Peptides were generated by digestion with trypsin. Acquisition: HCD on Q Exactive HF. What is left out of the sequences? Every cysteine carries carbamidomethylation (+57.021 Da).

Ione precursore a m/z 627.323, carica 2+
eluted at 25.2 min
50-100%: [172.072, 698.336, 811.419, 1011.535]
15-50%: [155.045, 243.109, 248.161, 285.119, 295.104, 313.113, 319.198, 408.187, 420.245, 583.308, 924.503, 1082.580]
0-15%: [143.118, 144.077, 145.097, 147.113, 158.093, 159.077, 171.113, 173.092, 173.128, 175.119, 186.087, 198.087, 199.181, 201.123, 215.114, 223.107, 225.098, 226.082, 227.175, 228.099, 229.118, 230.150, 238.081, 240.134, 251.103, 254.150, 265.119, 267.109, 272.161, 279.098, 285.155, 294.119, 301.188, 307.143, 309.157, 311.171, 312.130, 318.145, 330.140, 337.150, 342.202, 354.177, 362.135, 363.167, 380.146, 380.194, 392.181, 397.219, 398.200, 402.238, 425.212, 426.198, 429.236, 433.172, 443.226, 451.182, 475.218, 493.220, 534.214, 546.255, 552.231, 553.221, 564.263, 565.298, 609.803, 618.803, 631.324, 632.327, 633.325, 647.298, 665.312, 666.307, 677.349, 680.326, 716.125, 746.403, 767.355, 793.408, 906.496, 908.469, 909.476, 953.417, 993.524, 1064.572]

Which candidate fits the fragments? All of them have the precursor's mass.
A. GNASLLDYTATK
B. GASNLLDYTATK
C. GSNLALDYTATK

It's A: GNASLLDYTATK. Matching the b and y ions to the spectrum gives 14 for A, 10 for B and 8 for C.

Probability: 0.99
Peak labels: y(1) at 147.113; y(2) at 248.161; y(3) at 319.198; y(4) at 420.245; y(5) at 583.308; y(6) at 698.336; y(7) at 811.419; y(8) at 924.503; y(9) at 1011.535; y(10) at 1082.580; b(2) at 172.072; b(3) at 243.109; b(4) at 330.140; b(5) at 443.226; y(2)-H2O at 230.150; y(3)-H2O at 301.188; y(4)-H2O at 402.238; y(5)-H2O at 565.298; y(6)-H2O at 680.326; y(7)-H2O at 793.408; y(8)-H2O at 906.496; y(9)-H2O at 993.524; y(10)-H2O at 1064.572; b(2)-NH3 at 155.045; b(3)-H2O at 225.098; b(3)-NH3 at 226.082; b(4)-H2O at 312.130; b(4)-NH3 at 313.113; b(5)-H2O at 425.212; b(5)-NH3 at 426.198; a(2) at 144.077; a(3) at 215.114; p-NH3²⁺ at 618.803; internal TA-CO at 145.097; internal NA-CO at 158.093; internal AS at 159.077; internal TA at 173.092; internal SL-CO at 173.128; internal NA at 186.087; internal LL-CO at 199.181; internal SL at 201.123; internal LL at 227.175; internal LD at 229.118; internal DY-CO at 251.103; internal ASL-H2O at 254.150; internal YT at 265.119; internal ASL at 272.161; internal DY at 279.098; internal LLD at 342.202; internal DYT-H2O at 362.135; internal DYT at 380.146; internal LDY at 392.181; internal SLLD at 429.236; internal DYTA at 451.182